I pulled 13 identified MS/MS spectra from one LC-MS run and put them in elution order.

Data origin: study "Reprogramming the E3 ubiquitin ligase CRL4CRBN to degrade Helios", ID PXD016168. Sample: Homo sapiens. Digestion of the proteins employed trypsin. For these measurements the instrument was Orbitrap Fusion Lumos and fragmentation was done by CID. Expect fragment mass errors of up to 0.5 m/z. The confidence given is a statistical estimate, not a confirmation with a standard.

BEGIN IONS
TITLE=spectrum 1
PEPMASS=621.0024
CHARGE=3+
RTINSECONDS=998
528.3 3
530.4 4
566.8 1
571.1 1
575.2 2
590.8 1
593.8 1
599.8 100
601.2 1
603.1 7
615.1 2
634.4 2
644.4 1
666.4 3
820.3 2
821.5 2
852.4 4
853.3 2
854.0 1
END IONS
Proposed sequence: (tmt)-SSTRPPAEM(ox)EPGK(tmt)
Confidence: 90%
Intensity explained: 7%
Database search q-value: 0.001
From protein: Rab-like protein 6 (RABL6, Q3YEC7)
Residues: 534-546
Precursor neutral mass: 1859.985 Da
Peak assignments: y3 (530.4), b10++ (666.4), b8++ (528.3)

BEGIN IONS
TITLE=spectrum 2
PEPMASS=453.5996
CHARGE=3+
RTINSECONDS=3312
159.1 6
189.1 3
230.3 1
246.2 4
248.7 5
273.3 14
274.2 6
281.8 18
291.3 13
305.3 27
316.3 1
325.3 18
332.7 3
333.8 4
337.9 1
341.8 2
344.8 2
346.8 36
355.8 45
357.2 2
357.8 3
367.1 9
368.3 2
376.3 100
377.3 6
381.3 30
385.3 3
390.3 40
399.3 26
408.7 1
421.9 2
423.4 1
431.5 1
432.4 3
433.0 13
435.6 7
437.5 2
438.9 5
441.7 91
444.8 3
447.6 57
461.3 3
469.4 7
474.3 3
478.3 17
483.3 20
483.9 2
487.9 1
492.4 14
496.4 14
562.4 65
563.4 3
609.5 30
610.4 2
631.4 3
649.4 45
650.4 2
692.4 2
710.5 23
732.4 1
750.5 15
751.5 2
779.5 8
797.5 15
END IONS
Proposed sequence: (tmt)-HELTSWK(tmt)
Confidence: 99%
Intensity explained: 73%
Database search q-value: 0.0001
From protein: Cotranscriptional regulator ARB2A (ARB2A, Q8WUF8)
Residues: 374-380
Precursor neutral mass: 1357.777 Da
Peak assignments: y1 (376.3), y2 (562.4), precursor-H2O+++ (447.6), b4++ (355.8), y3 (649.4), b5-H2O++ (390.3), b4-H2O++ (346.8), b3 (609.5), b3++ (305.3), b5++ (399.3), b4 (710.5), b6-H2O++ (483.3), y3++ (325.3), y2++ (281.8), b2-H2O (478.3), b5 (797.5), y4 (750.5), b2 (496.4), b6++ (492.4), b5-H2O (779.5), immonium W (159.1), y1 M+1 (377.3), b2++ (248.7), y2 M+1 (563.4), y3-H2O (631.4), y5++ (432.4), y3 M+1 (650.4), y4 M+1 (751.5), b3 M+1 (610.4)

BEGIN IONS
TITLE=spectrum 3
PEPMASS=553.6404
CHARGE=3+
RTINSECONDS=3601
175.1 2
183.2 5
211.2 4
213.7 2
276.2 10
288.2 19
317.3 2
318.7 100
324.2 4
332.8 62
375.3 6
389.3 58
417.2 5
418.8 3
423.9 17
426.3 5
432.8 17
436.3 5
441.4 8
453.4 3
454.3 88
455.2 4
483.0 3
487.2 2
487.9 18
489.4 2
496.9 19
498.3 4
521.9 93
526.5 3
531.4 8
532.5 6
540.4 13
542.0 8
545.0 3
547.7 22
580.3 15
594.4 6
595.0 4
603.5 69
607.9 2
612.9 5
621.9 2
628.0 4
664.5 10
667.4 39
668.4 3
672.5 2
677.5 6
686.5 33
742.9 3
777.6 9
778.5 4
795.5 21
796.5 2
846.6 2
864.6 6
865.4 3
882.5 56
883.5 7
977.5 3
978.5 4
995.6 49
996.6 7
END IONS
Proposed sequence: (tmt)-SHPLLSQSYELR
Confidence: 99%
Intensity explained: 71%
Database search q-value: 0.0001
From protein: KAT8 regulatory NSL complex subunit 1 (KANSL1, Q7Z3B3)
Residues: 110-121
Precursor neutral mass: 1657.899 Da
Peak assignments: b2 (454.3), y10++ (603.5), b4++ (332.8), b5++ (389.3), y7 (882.5), y8 (995.6), y5 (667.4), b10++ (686.5), precursor-H2O+++ (547.7), y6 (795.5), b7++ (496.9), y2 (288.2), b7-H2O++ (487.9), b6-H2O++ (423.9), b6++ or y7-H2O++ (432.8), y4 (580.3), b8++ (540.4), b4 (664.5), b3++ (276.2), b5 (777.6), b8-H2O++ (531.4), y7 M+1 (883.5), y8 M+1 (996.6), b6 (864.6), b2-H2O (436.3), a2 (426.3), y3 (417.2), b2 M+1 (455.2), y8++ (498.3), y8-NH3 (978.5), b11++ (742.9), y5 M+1 (668.4), y8-H2O (977.5), b1 (317.3), y6 M+1 (796.5), y1 (175.1), b6-H2O (846.6)

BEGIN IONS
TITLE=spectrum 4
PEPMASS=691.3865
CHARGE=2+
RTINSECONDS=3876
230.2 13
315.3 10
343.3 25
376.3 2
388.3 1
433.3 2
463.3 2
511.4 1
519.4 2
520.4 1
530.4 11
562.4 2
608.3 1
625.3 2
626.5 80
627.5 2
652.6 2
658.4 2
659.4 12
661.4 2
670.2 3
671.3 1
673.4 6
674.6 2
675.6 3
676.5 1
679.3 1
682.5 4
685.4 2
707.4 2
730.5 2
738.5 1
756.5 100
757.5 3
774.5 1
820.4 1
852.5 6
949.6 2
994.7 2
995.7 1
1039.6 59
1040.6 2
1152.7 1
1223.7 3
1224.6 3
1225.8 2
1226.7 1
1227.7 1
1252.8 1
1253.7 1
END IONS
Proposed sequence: (tmt)-IPADPEAGGIGR
Confidence: 90%
Intensity explained: 80%
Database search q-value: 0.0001
From protein: DDB1- and CUL4-associated factor 5 (DCAF5, Q96JK2)
Residues: 309-320
Precursor neutral mass: 1380.758 Da
Peak assignments: y8 (756.5), b4 (626.5), y11 (1039.6), b1 (343.3), y7 (659.4), y6 (530.4), a1 (315.3), b6 (852.5), precursor-H2O++ (682.5), y8 M+1 (757.5), y11 M+1 (1040.6), b4 M+1 (627.5)

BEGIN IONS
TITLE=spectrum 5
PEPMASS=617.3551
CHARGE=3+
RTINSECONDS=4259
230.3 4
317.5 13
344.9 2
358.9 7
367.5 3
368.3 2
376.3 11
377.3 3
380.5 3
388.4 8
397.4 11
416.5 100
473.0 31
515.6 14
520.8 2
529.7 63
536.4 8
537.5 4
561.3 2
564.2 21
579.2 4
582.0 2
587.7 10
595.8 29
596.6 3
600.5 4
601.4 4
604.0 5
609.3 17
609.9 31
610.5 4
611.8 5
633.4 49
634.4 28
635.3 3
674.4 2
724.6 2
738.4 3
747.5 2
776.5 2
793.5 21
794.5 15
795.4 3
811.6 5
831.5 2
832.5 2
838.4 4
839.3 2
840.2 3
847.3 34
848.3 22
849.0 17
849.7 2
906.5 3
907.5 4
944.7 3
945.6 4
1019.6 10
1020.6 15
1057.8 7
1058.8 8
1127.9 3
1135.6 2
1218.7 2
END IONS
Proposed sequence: (tmt)-K(tmt)EDLIC(cam)PC(cam)K(tmt)
Confidence: 99%
Intensity explained: 52%
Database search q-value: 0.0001
From protein: Rho-associated protein kinase 1 (ROCK1, Q13464)
Residues: 1276-1284
Precursor neutral mass: 1849.043 Da
Peak assignments: b3++ (416.5), b5++ (529.7), y3 (633.4), b4++ (473.0), y4 (793.5), b6++ (609.3), y3++ (317.5), y1 (376.3), y4++ (397.4), b1 (587.7), y6 (1019.6), y2 (536.4), b5 (1057.8), b2++ (358.9), b6-H2O++ (600.5), b4 (944.7), y1 M+1 (377.3), y5 (906.5), b3 (831.5)

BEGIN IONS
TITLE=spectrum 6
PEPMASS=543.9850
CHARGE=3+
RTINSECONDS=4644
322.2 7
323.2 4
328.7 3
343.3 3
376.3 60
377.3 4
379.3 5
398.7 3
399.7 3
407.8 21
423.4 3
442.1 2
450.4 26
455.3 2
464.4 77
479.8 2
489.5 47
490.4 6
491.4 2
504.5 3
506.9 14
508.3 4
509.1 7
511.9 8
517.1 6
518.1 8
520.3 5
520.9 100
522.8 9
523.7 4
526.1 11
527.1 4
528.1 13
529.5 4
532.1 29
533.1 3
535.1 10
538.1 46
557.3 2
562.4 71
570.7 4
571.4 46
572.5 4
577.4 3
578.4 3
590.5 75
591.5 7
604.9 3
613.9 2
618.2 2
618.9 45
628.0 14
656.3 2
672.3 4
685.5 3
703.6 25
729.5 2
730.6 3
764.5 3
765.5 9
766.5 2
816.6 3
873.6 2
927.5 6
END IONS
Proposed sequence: (tmt)-C(cam)HETGLLTIK(tmt)
Confidence: 99%
Intensity explained: 73%
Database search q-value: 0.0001
From protein: Rapamycin-insensitive companion of mTOR (RICTOR, Q6R327)
Residues: 1631-1640
Precursor neutral mass: 1628.933 Da
Peak assignments: b7++ (520.9), b6++ (464.4), y3 (590.5), b8-H2O++ (562.4), y1 (376.3), y2 (489.5), b8++ (571.4), precursor-H2O+++ (538.1), b9-H2O++ (618.9), y4 (703.6), b5++ (407.8), b9++ (628.0), b7-H2O++ (511.9), y3 M+1 (591.5), b6 (927.5), y2 M+1 (490.4), y1 M+1 (377.3), y4-H2O (685.5), y5 (816.6), b3 (656.3), y6 (873.6)

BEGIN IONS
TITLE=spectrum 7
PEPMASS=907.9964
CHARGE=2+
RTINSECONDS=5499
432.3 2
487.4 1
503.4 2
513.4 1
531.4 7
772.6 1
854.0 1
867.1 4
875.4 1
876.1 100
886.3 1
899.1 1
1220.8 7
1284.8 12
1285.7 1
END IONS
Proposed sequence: (tmt)-TTVPSGPPM(ox)TAILER
Confidence: 90%
Intensity explained: 16%
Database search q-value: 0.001
From protein: Myotubularin-related protein 5 (SBF1, O95248)
Residues: 538-552
Precursor neutral mass: 1813.978 Da
Peak assignments: y12 (1284.8), b3 (531.4), b2 (432.3), a3 (503.4), b11 (1285.7)

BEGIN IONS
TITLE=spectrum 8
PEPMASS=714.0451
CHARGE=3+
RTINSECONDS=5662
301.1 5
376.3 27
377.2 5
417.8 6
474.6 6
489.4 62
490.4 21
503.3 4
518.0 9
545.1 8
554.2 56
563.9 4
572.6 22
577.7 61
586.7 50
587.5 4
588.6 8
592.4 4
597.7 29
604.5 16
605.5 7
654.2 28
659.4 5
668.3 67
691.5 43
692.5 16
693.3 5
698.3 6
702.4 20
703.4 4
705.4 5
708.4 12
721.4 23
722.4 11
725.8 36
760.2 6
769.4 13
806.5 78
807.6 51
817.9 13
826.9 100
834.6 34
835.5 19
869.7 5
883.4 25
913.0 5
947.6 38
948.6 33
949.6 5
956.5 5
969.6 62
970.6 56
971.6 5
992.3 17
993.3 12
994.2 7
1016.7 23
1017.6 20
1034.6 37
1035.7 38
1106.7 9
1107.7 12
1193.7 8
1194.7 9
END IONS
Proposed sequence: (tmt)-SSSTELLSHYDSDIK(tmt)
Confidence: 99%
Intensity explained: 64%
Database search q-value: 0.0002
From protein: Rho GTPase-activating protein 15 (ARHGAP15, Q53QZ3)
Residues: 210-224
Precursor neutral mass: 2139.113 Da
Peak assignments: y5 (806.5), b10++ (668.3), y2 (489.4), y6 (969.6), y7++ (554.2), y5 M+1 (807.6), b9++ (586.7), y4 (691.5), b7 (947.6), b8 (1034.6), b11++ (725.8), b6 (834.6), y8++ (597.7), y9++ (654.2), y1 or a2 (376.3), b14++ (883.4), b8-H2O (1016.7), b5 (721.4), y2 M+1 (490.4), b6 M+1 (835.5), y4 M+1 (692.5), y3 (604.5), b12++ (769.4), precursor-H2O+++ (708.4), b5 M+1 (722.4), b8++ (518.0), y7 (1106.7), y8 (1193.7), y8-H2O++ (588.6), y3 M+1 (605.5), b7++ (474.6), b4 (592.4)

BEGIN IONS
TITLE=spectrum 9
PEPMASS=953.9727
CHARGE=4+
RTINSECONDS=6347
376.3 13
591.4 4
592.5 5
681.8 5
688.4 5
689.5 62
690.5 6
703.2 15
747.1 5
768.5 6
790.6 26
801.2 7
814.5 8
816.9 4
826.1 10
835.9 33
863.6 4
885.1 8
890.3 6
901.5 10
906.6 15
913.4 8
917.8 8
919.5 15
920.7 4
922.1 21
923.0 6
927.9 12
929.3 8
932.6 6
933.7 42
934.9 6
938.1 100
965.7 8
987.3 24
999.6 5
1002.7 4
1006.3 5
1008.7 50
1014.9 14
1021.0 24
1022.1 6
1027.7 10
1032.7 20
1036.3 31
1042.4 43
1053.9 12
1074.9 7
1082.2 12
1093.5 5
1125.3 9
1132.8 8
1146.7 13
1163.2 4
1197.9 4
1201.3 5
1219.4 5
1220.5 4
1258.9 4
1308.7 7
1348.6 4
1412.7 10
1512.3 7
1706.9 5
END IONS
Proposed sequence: (tmt)-M(ox)VDENC(cam)VGFDHTVK(tmt)PVSDM(ox)ELETPTDK(tmt)
Confidence: 99%
Intensity explained: 48%
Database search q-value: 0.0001
From protein: Multifunctional protein CAD (CAD, P27708)
Residues: 782-808
Precursor neutral mass: 3811.862 Da
Peak assignments: y4 (689.5), b22+++ (1008.7), b23+++ (1042.4), b18+++ (835.9), y5 (790.6), y7 or y14++ (1032.7), b14+++ (703.2), y6 (919.5), b26+++ or y26+++ (1146.7), y1 (376.3), y15++ (1082.2), b14++ (1053.9), b20+++ (927.9), b10 (1412.7), b12++ (826.1), y16++ (1132.8), y9 (1308.7), b22++ (1512.3), y17+++ (801.2), y4 M+1 (690.5), y13 (1706.9), y3 (592.5), y17++ (1201.3), b7 (1093.5), b3 (591.4), y18++ (1258.9), y6 M+1 (920.7)

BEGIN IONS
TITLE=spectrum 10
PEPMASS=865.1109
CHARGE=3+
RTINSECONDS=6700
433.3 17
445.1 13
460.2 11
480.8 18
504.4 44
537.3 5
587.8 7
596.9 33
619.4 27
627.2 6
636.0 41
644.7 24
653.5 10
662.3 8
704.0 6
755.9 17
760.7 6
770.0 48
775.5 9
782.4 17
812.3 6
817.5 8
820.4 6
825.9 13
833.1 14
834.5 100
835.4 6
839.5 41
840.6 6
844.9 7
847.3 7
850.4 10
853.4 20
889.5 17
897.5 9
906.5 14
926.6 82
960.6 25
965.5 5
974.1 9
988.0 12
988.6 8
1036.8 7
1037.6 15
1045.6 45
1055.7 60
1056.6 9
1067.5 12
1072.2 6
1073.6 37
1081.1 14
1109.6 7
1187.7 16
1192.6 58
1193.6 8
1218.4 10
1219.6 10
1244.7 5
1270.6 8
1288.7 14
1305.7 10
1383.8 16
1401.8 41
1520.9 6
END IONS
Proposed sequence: (tmt)-DDTTLNALNTLHESGYDAGK(tmt)
Confidence: 99%
Intensity explained: 81%
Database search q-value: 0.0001
From protein: Arginine-glutamic acid dipeptide repeats protein (RERE, Q9P2R6)
Residues: 359-378
Precursor neutral mass: 2592.311 Da
Peak assignments: b13++ (834.5), y7 (926.6), y8 (1055.7), y9 (1192.6), b12++ (770.0), b17++ (1045.6), y3 (504.4), y6 (839.5), b11 (1401.8), b10-H2O++ (636.0), b8 (1073.6), y9++ (596.9), y4 (619.4), b7 (960.6), y14++ (853.4), b7++ (480.8), y2 (433.3), b6 (889.5), y5 (782.4), b9 (1187.7), b11-H2O (1383.8), b15++ (906.5), b18++ (1081.1), b10 (1288.7), b16++ (988.0), y18++ (1067.5), b2 (460.2), y10 (1305.7), y10++ (653.5), b5 (775.5), b15-H2O++ (897.5), b4 (662.3), y9 M+1 (1193.6), b10-H2O (1270.6), y13++ (817.5), b19++ (1109.6), b17-H2O++ (1036.8), y6 M+1 (840.6), y11++ (704.0), b18-H2O++ (1072.2)

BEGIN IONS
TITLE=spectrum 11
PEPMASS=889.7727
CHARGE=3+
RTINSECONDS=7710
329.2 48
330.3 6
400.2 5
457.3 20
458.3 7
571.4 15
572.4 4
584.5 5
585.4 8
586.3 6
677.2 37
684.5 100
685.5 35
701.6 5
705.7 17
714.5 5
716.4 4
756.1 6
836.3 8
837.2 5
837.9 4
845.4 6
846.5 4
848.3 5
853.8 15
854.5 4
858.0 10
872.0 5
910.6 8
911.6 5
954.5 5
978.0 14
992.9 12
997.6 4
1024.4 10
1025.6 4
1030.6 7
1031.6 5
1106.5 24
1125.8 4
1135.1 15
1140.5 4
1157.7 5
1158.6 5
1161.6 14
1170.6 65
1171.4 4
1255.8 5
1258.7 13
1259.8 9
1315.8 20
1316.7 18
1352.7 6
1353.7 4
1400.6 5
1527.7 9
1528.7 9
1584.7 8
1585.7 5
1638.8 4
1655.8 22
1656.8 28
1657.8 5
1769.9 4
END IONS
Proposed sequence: (tmt)-DLLLPESC(cam)TGPPQGQMEGAGAPGR
Confidence: 99%
Intensity explained: 60%
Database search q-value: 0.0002
From protein: Retinoic acid-induced protein 1 (RAI1, Q7Z5J4)
Residues: 1023-1046
Precursor neutral mass: 2666.296 Da
Peak assignments: b4 (684.5), y3 (329.2), y14++ (677.2), b4 M+1 (685.5), b19++ (1106.5), y5 (457.3), b10 (1315.8), b10 M+1 (1316.7), y15++ (705.7), b3 (571.4), b9 (1258.7), y20++ (992.9), b9 M+1 (1259.8), y7 (585.4), y17++ (836.3), b6 (910.6), y11 (1030.6), y9 (845.4), y14 (1352.7), y11 M+1 (1031.6), y12 (1158.6), b8 (1157.7), b6 M+1 (911.6), y4 (400.2), y13 (1255.8), y8 (714.5), y12-H2O (1140.5), b20-H2O++ (1125.8), b7 (997.6), y14 M+1 (1353.7), y9 M+1 (846.5), b3 M+1 (572.4)

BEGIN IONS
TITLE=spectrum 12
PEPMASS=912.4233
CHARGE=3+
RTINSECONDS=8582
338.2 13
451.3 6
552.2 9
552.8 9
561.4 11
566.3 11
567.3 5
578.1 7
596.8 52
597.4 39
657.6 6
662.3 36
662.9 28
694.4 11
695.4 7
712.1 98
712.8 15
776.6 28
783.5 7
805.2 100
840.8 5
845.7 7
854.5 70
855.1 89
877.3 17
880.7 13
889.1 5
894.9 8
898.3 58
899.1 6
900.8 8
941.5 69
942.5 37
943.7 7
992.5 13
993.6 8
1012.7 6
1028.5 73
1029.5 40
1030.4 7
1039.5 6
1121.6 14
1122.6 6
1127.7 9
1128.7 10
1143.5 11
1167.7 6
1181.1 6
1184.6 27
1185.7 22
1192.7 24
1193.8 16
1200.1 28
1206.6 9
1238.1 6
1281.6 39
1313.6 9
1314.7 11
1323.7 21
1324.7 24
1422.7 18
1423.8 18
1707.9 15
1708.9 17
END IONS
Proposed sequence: (tmt)-AQETM(ox)DSLAMVEGVSSC(cam)QDLYR
Confidence: 99%
Intensity explained: 63%
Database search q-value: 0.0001
From protein: Dynein axonemal assembly factor 5 (DNAAF5, Q86Y56)
Residues: 539-560
Precursor neutral mass: 2734.248 Da
Peak assignments: b13++ (805.2), b11++ (712.1), y8 (1028.5), y6 (854.5), y7 (941.5), b15++ (898.3), y8 M+1 (1029.5), y7 M+1 (942.5), b12++ (776.6), y10 (1184.6), b9 (1192.7), y10 M+1 (1185.7), b10 (1323.7), b11 M+1 (1423.8), b11 (1422.7), b14 M+1 (1708.9), b9 M+1 (1193.8), b14 (1707.9), b8 (1121.6), y2 (338.2), y4 (566.3), b19++ (1143.5), b8++ (561.4), y5 (694.4), y11 (1313.6), y9 (1127.7), b14-H2O++ (845.7), y3 (451.3), b8 M+1 (1122.6), b17-H2O++ (1012.7), y11++ (657.6), y10-NH3 (1167.7), y4 M+1 (567.3), b15-H2O++ (889.1)

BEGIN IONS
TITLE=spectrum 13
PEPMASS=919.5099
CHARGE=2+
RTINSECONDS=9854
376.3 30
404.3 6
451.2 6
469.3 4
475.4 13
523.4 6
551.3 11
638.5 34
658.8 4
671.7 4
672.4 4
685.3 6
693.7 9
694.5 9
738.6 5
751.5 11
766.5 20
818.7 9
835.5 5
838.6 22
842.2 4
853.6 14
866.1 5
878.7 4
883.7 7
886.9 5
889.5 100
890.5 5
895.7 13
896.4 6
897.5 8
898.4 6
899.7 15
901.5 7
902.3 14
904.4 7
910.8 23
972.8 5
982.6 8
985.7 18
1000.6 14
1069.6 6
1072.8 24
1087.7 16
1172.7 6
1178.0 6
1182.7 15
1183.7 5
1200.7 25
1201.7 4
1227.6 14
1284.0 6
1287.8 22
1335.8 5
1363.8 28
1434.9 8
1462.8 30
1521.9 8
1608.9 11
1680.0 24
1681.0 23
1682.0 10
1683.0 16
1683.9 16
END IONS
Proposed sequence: (tmt)-SSFSQSFSLYVK(tmt)
Confidence: 99%
Intensity explained: 52%
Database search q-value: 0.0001
From protein: Isoform ATE1-2 of Arginyl-tRNA--protein transferase 1 (ATE1, O95260-2)
Residues: 286-297
Precursor neutral mass: 1837.005 Da
Peak assignments: y3 (638.5), y1 or a2 (376.3), b11 (1462.8), b10 (1363.8), b9 or y8 (1200.7), y7 (1072.8), precursor-H2O++ (910.8), y5 (838.6), y9 (1287.8), b5 (766.5), y6 (985.7), b8 (1087.7), b9-H2O (1182.7), b6 (853.6), b7 (1000.6), y2 (475.4), y4 (751.5), b3 (551.3), y10 (1434.9), b7-H2O (982.6), y11 (1521.9), b2 (404.3), b8-H2O (1069.6), a9 (1172.7), a3 (523.4), a10 (1335.8), b6-H2O (835.5), a5 (738.6)